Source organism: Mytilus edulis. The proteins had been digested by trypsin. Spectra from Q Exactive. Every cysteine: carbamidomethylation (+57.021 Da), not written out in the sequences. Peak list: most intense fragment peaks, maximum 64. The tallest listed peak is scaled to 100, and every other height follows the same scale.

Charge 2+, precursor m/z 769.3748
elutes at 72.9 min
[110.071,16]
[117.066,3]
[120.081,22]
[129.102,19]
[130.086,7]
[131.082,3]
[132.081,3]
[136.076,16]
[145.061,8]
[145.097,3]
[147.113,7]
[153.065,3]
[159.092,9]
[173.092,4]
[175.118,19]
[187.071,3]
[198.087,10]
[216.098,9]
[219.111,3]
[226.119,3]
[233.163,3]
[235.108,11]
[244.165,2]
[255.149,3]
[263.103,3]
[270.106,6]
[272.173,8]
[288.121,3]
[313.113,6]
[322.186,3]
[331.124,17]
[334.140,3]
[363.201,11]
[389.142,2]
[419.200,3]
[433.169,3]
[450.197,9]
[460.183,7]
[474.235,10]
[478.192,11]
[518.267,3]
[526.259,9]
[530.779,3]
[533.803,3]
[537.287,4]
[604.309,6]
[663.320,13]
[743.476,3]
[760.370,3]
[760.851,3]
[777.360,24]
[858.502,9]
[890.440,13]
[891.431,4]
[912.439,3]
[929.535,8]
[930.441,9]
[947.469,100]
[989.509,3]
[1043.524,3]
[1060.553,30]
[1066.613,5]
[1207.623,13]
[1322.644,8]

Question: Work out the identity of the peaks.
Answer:
175.12 y(1) +R
363.20 y(3) +TS
526.26 y(4) +Y
663.32 y(5) +H
777.36 y(6) +N
890.44 y(7) +I
947.47 y(8) +G
474.24 y(8)^2+
1060.55 y(9) +I
530.78 y(9)^2+
1207.62 y(10) +F
604.31 y(10)^2+
1322.64 y(11) +D
145.06 b(2) +GS
216.10 b(3) +A
331.12 b(4) +D
478.19 b(5) +F
930.44 y(8)-NH3
1043.52 y(9)-NH3
198.09 b(3)-H2O
313.11 b(4)-H2O
460.18 b(5)-H2O
117.07 a(2)
450.20 a(5)
760.37 p-H2O^2+
760.85 p-NH3^2+
187.07 internal AD
235.11 internal DF-CO
263.10 internal DF
334.14 internal ADF
110.07 H immonium
120.08 F immonium
136.08 Y immonium

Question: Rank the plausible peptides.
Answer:
1. GSADFIGINHYTSR - firm